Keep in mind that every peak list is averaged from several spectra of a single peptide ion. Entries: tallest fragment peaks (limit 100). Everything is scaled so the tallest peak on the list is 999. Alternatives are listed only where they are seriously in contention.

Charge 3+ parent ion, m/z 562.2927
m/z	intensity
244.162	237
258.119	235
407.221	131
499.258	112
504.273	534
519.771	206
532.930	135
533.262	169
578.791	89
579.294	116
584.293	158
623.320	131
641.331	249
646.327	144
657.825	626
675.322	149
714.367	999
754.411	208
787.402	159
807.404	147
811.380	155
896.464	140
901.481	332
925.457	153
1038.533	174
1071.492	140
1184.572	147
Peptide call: AWLFEHFLHPYPK
Assignment confidence: almost certain, 99%
Other contenders: none found
Modified residues: none
Calculated monoisotopic mass: 1683.8562 Da
Share of listed intensity explained: 69%
Cleavages seen: 11 of 12
Matched peaks:
244.162,y2+
258.119,b2+
407.221,y3+
504.273,y4+
519.771,y8++
584.293,y9++
641.331,y5+
657.825,y10++
714.367,y11++
754.411,y6+
807.404,y12++
901.481,y7+
1038.533,y8+

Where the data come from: Taxonomy: Zea mays. The data were collected using CID fragmentation.